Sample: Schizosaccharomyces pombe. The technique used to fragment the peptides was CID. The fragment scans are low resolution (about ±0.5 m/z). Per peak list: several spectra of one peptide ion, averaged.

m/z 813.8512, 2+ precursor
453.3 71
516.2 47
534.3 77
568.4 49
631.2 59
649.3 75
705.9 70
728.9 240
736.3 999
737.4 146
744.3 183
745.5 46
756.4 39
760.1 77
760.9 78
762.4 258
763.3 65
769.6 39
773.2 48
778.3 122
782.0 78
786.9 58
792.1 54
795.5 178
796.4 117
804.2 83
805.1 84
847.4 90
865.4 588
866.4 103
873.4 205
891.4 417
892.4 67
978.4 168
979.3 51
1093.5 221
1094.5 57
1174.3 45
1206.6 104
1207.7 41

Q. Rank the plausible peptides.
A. DTGM[Oxidation]LDIEPADYDR
Chance of being right: 99%
Alternatives: -

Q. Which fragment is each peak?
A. 453.3 y3 +YDR; 568.4 y4 +D; 736.3 y6 +PA; 865.4 y7 +E; 978.4 y8 +I; 1093.5 y9 +D; 1206.6 y10 +L; 705.9 y12^2+ +GM[Oxidation]; 756.4 y13^2+ +T; 534.3 b5; 649.3 b6 +D; 762.4 b7 +I; 891.4 b8 +E; 847.4 y7-H2O; 516.2 b5-H2O; 631.2 b6-H2O; 744.3 b7-H2O; 873.4 b8-H2O; 805.1 parent-H2O^2+; 737.4 y6 isotope; 763.3 b7 isotope; 866.4 y7 isotope; 892.4 b8 isotope; 979.3 y8 isotope; 1094.5 y9 isotope; 1207.7 y10 isotope

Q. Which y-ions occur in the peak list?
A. y3, y4, y6, y7, y8, y9, y10, y12 and y13.